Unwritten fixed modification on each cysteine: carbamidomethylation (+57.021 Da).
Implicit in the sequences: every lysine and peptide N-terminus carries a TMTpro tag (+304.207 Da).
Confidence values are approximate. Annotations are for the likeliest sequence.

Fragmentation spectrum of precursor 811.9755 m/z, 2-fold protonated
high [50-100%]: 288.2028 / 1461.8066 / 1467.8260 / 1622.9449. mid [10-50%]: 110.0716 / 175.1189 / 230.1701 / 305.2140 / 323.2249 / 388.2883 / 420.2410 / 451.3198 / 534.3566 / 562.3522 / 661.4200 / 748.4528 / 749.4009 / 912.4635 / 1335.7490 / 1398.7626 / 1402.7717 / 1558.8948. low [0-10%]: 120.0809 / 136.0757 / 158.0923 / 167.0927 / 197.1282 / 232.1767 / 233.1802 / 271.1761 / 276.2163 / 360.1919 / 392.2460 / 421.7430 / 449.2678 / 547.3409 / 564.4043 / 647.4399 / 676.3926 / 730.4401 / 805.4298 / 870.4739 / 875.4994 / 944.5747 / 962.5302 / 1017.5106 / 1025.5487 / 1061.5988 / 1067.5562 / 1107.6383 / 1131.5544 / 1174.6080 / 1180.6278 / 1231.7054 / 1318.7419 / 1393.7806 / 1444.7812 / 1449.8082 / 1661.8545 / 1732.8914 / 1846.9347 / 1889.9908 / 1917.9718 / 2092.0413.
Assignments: y1 175.1189, y2 288.2028, y7 875.4994, y8 962.5302, y9 1061.5988, y11 1231.7054, b1 392.2460, b2 449.2678, b3 562.3522, b4 661.4200, b5 748.4528, b7 944.5747, b8 1107.6383, b10 1335.7490, y1-NH3 158.0923, y2-NH3 271.1761, b5-H2O 730.4401, a3 534.3566, parent 1622.9449, PVY internal 360.1919, Imm-Y 136.0757, cleaved tag 305.2140
First choice: SGLVSPVYIDLR
Conf.: 99%
Alternatives: none
Modifications: only the fixed ones; Formula: C68[13C]7H124N16[15N]2O21; Precursor mass error: +0.0 ppm; Backbone bonds with an ion: 9 of 11; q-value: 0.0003; Species: Python bivittatus; Stretches of unproven order: P6-V7, I9-D10

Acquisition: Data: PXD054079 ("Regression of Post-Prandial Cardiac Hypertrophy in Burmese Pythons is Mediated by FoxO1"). Source species: Python bivittatus. Conditions of this sample: material: heart ventricle tissue; mixed: pooled feeding timepoints (TMT multiplex). For digestion, trypsin was used. For these measurements the instrument was Q Exactive HF-X. Multiply charged fragments may be listed at their singly charged m/z, since the data were charge-deconvoluted.